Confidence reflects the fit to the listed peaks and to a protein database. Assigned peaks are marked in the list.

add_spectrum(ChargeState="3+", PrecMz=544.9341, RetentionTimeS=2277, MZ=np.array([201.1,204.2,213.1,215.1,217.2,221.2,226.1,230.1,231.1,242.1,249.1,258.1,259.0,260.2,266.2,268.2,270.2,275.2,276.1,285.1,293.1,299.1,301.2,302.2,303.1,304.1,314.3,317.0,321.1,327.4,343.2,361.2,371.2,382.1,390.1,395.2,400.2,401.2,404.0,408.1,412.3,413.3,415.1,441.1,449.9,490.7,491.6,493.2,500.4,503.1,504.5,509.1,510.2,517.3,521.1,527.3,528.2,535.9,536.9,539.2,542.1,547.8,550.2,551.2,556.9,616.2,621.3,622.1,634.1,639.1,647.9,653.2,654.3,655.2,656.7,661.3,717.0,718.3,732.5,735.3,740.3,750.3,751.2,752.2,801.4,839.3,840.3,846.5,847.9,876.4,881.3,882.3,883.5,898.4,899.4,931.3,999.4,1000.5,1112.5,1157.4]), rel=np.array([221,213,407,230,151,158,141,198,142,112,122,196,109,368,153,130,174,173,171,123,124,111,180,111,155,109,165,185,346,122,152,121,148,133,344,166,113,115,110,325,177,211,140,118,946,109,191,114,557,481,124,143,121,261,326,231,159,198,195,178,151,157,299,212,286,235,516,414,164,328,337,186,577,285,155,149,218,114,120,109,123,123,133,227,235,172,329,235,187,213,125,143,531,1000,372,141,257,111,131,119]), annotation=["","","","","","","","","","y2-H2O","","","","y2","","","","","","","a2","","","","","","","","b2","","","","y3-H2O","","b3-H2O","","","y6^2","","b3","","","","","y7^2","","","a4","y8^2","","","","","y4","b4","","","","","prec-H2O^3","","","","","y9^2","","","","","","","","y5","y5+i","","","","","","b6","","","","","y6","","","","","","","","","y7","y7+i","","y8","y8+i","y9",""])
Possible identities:
* C[+57.0215]C[+57.0215]SIITPFHQELK, 99%
PTMs: carbamidomethylation on C1 and carbamidomethylation on C2
Molecular formula: C71H113N19O21S2
Calculated mass: 1631.7800 Da
Backbone bonds with an ion: 9 of 12
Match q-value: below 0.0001
Source protein: Polyketide biosynthesis acyltransferase homolog PksD (pksD, O34877)
Stretches of unproven order: Q10-E11, L12-K13

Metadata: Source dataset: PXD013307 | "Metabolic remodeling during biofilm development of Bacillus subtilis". The sample was obtained from Bacillus subtilis subsp. subtilis NCIB 3610 = ATCC 6051 = DSM 10. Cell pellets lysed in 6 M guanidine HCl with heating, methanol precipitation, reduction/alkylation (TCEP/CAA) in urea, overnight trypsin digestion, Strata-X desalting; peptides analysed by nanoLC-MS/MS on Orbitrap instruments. Experimental condition: strain: NCIB 3610; material: pellicle biofilm cells; time: 28 h. Protease for the digest: trypsin. These are HCD spectra. Fragment masses are of low resolution, good to about 0.5 m/z.